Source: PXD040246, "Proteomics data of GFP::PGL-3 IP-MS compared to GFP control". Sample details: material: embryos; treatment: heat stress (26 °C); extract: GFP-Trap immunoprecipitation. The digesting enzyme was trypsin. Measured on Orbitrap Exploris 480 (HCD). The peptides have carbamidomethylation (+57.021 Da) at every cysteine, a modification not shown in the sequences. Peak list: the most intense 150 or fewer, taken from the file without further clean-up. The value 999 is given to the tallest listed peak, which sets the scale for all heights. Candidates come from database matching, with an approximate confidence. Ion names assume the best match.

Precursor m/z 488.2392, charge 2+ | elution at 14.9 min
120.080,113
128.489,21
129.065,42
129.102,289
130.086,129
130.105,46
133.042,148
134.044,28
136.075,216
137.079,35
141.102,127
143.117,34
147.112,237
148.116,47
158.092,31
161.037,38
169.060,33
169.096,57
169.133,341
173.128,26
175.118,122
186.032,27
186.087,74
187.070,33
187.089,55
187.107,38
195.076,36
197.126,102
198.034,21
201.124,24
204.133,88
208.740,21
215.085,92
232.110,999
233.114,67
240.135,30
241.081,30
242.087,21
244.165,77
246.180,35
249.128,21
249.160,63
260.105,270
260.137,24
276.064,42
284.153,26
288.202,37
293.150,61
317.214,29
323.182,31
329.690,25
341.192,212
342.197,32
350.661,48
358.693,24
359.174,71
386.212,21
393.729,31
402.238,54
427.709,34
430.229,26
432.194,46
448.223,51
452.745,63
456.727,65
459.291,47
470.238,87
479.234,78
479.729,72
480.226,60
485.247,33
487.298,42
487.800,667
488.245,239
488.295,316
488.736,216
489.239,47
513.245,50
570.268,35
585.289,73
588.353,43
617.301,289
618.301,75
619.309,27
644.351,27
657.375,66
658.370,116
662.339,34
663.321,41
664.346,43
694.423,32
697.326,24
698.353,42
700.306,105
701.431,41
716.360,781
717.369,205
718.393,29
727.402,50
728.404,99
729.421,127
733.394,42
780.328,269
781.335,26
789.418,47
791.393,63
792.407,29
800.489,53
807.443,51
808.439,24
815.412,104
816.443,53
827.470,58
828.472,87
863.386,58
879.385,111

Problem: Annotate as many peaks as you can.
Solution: a2+ = 232.110, y6+ = 716.360, y1-H2O+ = 129.102, y5+ = 617.301, b2+ = 260.105, y1+ = 147.112, y3+ = 341.192, y6+ isotope = 717.369, a1+ = 133.042, y1-NH3+ = 130.086, imm(F) = 120.080, y2+ = 204.133, y4+ = 470.238, precursor-H2O++ = 479.234, y5+ isotope = 618.301, precursor-NH3++ = 479.729, b3+ = 359.174, a2+ isotope = 233.114, precursor-NH3++ isotope = 480.226, internal VFEH = 513.245, y1+ isotope = 148.116, y1-H2O+ isotope = 130.105, y6-H2O+ = 698.353, y2-NH3+ = 187.107, y3+ isotope = 342.197, y3-H2O+ = 323.182, a1+ isotope = 134.044, y5+ 2nd isotope = 619.309, y6++ = 358.693

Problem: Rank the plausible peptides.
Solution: CVVFEHGK (prob. 99%)

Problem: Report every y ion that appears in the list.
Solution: y1, y2, y3, y4, y5 and y6.